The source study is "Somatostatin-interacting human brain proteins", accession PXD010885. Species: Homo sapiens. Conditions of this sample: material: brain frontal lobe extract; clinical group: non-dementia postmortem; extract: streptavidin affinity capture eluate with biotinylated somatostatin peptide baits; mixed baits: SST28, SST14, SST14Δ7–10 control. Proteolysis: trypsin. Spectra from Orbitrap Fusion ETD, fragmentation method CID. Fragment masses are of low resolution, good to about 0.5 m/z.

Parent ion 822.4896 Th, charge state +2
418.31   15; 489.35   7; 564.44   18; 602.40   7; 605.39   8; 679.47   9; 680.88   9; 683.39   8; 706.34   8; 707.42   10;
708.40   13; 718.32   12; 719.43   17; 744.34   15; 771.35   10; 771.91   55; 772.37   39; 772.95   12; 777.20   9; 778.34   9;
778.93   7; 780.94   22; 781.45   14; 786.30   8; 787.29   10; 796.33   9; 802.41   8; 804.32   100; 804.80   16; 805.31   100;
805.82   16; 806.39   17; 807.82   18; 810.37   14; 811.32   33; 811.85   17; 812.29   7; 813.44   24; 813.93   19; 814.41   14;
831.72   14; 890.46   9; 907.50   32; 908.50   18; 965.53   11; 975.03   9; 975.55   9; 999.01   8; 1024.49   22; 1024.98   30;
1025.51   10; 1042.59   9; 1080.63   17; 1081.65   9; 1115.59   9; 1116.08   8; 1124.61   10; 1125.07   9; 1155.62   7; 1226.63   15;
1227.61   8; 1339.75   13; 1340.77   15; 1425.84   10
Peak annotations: 564.44 y_2 +IK[iTRAQ8plex], 679.47 y_3 +D, 1042.59 y_6 +FTD, 1155.62 y_7 +I, 1226.63 y_8 +A, 418.31 b_1 +[iTRAQ8plex]-L, 489.35 b_2 +A, 602.40 b_3 +I, 965.53 b_6 +FTD, 1080.63 b_7 +D, 1024.49 y_6-H2O, 813.44 parent-H2O++, 1081.65 b_7 iso1, 1227.61 y_8 iso1
Interpretation: [iTRAQ8plex]-LAIFTDDIK[iTRAQ8plex], 0.90
Elemental formula: C62[13C]14H126N16[15N]2O21
Mass error: -6.6 ppm
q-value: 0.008
Organism: Homo sapiens
Residues whose order the peaks leave open: F4-D6, I8-K9